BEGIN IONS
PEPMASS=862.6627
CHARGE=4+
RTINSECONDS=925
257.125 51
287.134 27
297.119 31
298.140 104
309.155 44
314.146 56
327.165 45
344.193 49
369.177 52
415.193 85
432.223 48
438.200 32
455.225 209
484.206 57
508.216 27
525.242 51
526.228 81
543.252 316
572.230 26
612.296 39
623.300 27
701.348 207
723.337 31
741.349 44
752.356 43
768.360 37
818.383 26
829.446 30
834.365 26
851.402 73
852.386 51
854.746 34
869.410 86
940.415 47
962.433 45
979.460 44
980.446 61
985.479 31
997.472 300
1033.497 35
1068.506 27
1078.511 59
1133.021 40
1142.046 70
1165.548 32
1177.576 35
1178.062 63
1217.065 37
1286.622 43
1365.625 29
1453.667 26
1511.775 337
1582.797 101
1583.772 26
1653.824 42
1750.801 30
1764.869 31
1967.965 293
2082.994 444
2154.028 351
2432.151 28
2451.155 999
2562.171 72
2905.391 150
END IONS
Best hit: TQGQQPTQQPAEAN[+0.9840]GEQAAPKAEEQKPEEQKA, 0.95
Modifications: deamidation on N14 | Elemental formula: C142H227N43O57 | Monoisotopic mass: 3446.6186 Da | Precursor error: +0.9 ppm | Matched intensity: 87% | Backbone bonds with an ion: 17 of 31 | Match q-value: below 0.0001 | Order not shown by the fragments: T1-G3, P6-T7, G15-Q17, P20-K21, A22-Q25, P27-A32
Peak assignments:
257.125 → QQ internal
287.134 → b3
298.140 → PAE internal
309.155 → QPT-18 internal
314.146 → QGQ internal
327.165 → QPT internal
369.177 → PAEA internal
415.193 → b4
455.225 → QQPT internal
484.206 → PEEQ internal
525.242 → b5-18
526.228 → b5-17
543.252 → b5
612.296 → PEEQK internal
701.348 → y6
723.337 → b7-18
741.349 → b7
829.446 → y7
851.402 → b8-18
852.386 → b8-17
869.410 → b8
979.460 → b9-18
980.446 → b9-17
997.472 → b9
1033.497 → y19-17(2+)
1068.506 → y20-18(2+)
1133.021 → y21-18(2+)
1142.046 → y21(2+)
1165.548 → b11
1177.576 → y22(2+)
1217.065 → y23-18(2+)
1286.622 → y11
1365.625 → b13
1511.775 → y13
1582.797 → y14
1653.824 → y15
1764.869 → y16-17
1967.965 → y18
2082.994 → y19
2154.028 → y20
2451.155 → y23
2562.171 → y24-17
2905.391 → y27

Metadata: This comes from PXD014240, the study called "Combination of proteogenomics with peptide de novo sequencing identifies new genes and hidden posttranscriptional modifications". organism=Sordaria macrospora. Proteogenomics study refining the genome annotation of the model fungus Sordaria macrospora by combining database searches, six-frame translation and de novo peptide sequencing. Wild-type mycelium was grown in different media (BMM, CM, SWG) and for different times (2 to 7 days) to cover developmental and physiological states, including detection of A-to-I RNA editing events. Sample conditions: strain: R19027 (wild type); genotype: wild type; genome: PRJNA391581; material: mycelium; time: 7 days; medium: BMM liquid medium; method: trypsin digestion, pH 8. The protease used was trypsin.